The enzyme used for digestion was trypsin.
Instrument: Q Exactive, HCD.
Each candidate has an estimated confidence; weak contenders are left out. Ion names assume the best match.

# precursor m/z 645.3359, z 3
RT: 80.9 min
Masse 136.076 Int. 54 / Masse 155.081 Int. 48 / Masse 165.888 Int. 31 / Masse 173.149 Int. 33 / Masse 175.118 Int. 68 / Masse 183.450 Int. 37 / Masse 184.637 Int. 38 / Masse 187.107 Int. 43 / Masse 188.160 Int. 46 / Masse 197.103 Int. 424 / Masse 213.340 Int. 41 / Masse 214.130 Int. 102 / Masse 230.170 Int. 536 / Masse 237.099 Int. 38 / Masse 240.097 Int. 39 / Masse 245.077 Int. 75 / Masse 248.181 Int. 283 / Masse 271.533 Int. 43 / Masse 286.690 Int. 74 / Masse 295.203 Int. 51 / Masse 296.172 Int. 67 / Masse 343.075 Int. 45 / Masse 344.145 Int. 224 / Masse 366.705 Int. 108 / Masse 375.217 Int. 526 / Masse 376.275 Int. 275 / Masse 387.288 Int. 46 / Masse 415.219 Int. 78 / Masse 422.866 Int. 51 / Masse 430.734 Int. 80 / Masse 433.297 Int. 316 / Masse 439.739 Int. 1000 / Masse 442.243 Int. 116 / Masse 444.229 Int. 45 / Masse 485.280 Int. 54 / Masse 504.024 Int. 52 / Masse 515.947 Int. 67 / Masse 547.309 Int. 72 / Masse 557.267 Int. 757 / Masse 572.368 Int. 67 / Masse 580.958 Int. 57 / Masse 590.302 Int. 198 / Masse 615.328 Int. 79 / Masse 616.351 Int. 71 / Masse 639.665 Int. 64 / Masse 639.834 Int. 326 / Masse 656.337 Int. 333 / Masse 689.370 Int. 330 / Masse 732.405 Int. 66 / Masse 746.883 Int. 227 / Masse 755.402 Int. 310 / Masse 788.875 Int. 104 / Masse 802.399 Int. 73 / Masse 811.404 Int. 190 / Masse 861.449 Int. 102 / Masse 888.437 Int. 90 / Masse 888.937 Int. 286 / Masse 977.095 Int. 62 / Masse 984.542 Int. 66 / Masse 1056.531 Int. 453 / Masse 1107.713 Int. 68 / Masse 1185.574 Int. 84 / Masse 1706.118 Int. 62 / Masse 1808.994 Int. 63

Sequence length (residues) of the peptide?
Residue count: 15.

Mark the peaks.
y1 = 376.275, y2 = 433.297, y3 2+ = 295.203, y4 2+ = 375.217, y5 2+ = 439.739, y8 2+ = 590.302, y9 2+ = 639.834, y10 2+ = 689.370, y11 2+ = 746.883, y12 2+ = 811.404, b2 = 214.130, b4 = 442.243, b5 = 557.267, b6 = 656.337, b7 = 755.402, b10 = 1056.531, b11 = 1185.574, y3-NH3 = 572.368, y3-NH3 2+ = 286.690, y4-NH3 = 732.405, y4-NH3 2+ = 366.705, y5-NH3 = 861.449, y5-H2O 2+ = 430.734, y12-H2O 2+ = 802.399, b2-NH3 = 197.103, b3-NH3 = 296.172, parent-NH3 3+ = 639.665, int VS = 187.107, int ED = 245.077, int VED = 344.145, intact tag = 230.170

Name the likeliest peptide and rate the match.
GRVEDVVVSDEC[Carbamidomethyl]RGK[TMT6plex]
Posterior probability: 99%

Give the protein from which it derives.
Glucosamine 6-phosphate N-acetyltransferase (GNPNAT1, Q96EK6), residues 117 to 131.

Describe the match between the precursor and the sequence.
The calculated m/z is 645.3369, so the error is -1.6 ppm.

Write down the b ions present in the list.
b2, b4, b5, b6, b7, b10 and b11.

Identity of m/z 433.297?
The ion y2 gives the peak at m/z 433.297; it corresponds to the last 2 residues (GK), charge 1+.